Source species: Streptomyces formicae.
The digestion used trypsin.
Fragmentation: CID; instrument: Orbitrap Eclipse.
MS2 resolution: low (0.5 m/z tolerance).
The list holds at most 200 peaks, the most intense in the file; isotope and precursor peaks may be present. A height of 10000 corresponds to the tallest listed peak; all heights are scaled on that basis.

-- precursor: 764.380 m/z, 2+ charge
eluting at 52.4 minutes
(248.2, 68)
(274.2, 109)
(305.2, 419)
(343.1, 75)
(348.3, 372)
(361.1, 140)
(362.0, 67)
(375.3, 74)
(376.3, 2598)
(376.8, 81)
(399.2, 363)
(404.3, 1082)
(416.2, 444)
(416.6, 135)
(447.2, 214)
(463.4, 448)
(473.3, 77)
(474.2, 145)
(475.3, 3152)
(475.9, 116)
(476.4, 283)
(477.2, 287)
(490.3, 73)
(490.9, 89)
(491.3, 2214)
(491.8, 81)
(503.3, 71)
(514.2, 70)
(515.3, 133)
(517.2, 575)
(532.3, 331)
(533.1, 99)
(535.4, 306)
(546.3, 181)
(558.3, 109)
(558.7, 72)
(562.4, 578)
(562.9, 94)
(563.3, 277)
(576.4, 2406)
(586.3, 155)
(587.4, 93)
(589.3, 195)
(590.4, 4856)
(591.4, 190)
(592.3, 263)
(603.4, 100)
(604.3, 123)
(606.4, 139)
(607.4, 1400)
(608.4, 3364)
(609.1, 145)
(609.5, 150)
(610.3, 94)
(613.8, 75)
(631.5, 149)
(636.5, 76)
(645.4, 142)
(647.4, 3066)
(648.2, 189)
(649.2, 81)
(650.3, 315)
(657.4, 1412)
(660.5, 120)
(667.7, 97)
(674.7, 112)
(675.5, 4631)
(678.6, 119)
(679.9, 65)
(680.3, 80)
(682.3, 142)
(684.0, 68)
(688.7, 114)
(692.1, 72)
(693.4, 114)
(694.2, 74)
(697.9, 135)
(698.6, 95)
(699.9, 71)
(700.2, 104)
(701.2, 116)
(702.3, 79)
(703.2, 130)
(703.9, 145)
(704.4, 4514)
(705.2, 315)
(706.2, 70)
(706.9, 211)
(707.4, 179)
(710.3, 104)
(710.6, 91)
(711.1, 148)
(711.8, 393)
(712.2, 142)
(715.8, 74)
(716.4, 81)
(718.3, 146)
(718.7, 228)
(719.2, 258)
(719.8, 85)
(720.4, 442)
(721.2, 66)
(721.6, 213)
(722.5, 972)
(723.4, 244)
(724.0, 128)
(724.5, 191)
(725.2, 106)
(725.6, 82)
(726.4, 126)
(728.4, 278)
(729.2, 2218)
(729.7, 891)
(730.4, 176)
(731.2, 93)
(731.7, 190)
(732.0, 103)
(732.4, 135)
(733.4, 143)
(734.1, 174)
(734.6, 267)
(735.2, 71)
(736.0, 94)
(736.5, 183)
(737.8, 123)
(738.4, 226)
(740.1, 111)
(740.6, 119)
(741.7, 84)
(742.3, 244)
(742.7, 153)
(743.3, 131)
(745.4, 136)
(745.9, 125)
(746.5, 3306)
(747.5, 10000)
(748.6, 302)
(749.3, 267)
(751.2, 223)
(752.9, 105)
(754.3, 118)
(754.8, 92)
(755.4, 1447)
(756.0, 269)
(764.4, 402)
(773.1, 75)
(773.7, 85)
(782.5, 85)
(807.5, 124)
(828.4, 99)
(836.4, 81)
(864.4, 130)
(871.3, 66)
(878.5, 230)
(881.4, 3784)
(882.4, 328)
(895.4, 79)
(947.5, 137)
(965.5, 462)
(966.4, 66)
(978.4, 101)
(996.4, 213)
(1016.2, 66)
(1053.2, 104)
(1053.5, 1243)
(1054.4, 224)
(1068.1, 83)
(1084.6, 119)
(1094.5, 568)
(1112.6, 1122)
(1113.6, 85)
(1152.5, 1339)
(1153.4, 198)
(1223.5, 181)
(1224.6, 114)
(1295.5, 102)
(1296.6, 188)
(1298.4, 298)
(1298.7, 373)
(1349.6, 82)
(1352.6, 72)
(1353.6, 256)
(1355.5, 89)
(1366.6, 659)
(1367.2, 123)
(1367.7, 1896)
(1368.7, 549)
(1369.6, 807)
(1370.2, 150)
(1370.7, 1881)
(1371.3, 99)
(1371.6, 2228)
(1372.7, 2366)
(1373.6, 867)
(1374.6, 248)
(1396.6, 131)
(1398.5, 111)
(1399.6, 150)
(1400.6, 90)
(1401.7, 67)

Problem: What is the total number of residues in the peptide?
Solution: The peptide is 12 residues long.

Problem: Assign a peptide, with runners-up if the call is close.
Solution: (+304.21)-AVGDC(+57.02)ASFPSGR - confident, 99%

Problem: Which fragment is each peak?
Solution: a1 at 348.3, b1 at 376.3, y4-NH3 at 399.2, y4 at 416.2, b2 at 475.3, b3 at 532.3, b3 isotope at 533.1, y5 at 563.3, b4 at 647.4, y6 at 650.3, parent-H2O++ at 755.4, b6 at 878.5, y8 at 881.4, y8 isotope at 882.4, b7 at 965.5, b7 isotope at 966.4, y9 at 996.4, y10 at 1053.5, y10 isotope at 1054.4, b8-H2O at 1094.5, b8 at 1112.6, b8 isotope at 1113.6, y11 at 1152.5, y11 isotope at 1153.4, b11 at 1353.6